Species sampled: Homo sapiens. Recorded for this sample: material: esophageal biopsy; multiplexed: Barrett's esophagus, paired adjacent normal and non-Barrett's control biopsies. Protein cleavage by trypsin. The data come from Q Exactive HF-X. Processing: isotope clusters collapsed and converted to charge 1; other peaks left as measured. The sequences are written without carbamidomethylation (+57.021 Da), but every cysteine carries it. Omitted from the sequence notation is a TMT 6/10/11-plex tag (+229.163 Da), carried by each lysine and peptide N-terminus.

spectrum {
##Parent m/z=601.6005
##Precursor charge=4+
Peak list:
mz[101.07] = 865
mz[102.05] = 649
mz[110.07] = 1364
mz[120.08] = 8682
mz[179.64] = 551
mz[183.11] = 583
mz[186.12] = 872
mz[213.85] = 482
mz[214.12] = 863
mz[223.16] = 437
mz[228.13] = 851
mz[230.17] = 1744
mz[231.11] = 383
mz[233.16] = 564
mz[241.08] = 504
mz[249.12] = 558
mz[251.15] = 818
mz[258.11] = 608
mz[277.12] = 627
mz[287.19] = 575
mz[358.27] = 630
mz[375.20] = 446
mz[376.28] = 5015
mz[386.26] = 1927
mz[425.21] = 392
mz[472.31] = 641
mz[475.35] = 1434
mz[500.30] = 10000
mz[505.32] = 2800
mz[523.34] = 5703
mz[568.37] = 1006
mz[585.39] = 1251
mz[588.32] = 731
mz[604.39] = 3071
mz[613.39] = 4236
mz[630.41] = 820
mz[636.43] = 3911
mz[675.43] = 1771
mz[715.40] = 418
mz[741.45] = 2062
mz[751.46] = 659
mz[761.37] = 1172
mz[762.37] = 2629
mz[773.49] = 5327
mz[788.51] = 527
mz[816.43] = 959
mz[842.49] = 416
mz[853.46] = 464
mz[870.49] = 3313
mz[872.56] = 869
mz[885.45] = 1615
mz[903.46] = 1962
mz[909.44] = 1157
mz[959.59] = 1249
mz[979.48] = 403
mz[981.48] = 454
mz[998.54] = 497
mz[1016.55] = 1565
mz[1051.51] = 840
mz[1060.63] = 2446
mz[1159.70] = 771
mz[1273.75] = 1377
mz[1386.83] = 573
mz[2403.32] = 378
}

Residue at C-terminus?
Lysine, K.

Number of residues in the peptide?
17 residues long.

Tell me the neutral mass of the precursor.
2402.373 Da, calculated as (m/z − 1.00728) × 4.

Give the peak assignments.
376.28 -> y1 +K, 523.34 -> y2 +F, 636.43 -> y3 +L, 773.49 -> y4 +H, 872.56 -> y5 +V, 959.59 -> y6 +S, 1060.63 -> y7 +T, 1159.70 -> y8 +V, 1273.75 -> y9 +N, 1386.83 -> y10 +L, 287.19 -> b1 +G, 386.26 -> b2 +V, 500.30 -> b3 +N, 613.39 -> b4 +L, 741.45 -> b5 +Q, 870.49 -> b6 +E, 853.46 -> b6-17, 358.27 -> a2, 472.31 -> a3, 585.39 -> a4, 842.49 -> a6, 186.12 -> int(VN-28), 214.12 -> int(VN), 223.16 -> int(HL-28), 228.13 -> int(NL), 249.12 -> int(EF-28), 251.15 -> int(HL), 258.11 -> int(QE), 277.12 -> int(EF), 375.20 -> int(FLN), 425.21 -> int(TSVH), 101.07 -> imm. Q, 102.05 -> imm. E, 110.07 -> imm. H, 120.08 -> imm. F, 230.17 -> whole tag

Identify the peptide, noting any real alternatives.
{"GVNLQEFLNVTSVHLFK": 0.99}

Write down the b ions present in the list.
b1, b2, b3, b4, b5 and b6.

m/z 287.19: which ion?
Peak m/z 287.19 -> b1: the first residue (G), charge 1+.

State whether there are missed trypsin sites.
The peptide contains none.

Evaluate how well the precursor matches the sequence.
Theoretical m/z 601.6005; mass error +0.1 ppm.